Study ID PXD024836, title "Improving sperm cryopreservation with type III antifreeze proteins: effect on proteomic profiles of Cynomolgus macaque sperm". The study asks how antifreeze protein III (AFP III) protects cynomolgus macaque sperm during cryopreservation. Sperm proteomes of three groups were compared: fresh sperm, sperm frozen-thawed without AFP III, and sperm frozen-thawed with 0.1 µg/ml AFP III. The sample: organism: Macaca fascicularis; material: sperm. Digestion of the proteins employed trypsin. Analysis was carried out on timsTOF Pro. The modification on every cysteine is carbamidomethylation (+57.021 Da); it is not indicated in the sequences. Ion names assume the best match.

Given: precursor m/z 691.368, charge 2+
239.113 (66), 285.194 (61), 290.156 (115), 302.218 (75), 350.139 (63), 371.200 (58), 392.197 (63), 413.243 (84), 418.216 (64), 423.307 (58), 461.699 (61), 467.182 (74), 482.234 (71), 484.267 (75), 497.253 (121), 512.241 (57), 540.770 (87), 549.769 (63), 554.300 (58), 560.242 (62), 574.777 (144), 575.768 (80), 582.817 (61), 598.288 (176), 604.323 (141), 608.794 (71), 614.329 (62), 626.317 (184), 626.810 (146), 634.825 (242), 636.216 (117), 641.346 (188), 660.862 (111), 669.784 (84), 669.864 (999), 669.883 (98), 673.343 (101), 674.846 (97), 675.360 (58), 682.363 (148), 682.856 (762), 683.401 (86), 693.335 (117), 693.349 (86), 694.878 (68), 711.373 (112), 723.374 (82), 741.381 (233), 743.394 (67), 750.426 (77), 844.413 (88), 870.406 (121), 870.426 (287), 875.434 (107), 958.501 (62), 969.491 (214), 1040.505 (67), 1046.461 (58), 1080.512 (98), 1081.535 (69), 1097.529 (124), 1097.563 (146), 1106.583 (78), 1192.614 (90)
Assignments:
604.323 y5
741.381 y6
371.200 y6++
870.426 y7
969.491 y8
1097.563 y9
634.825 y10++
285.194 b2
413.243 b3
641.346 b5
1106.583 b9
723.374 y6-H2O
1080.512 y9-NH3
540.770 y9-NH3++
626.317 y10-NH3++
682.363 precursor-H2O++
682.856 precursor-NH3++
Putative peptide: LK[Carbamyl]QVEHTLNEK, 90%
Matched intensity: 38%
Observed mass: 1380.721 Da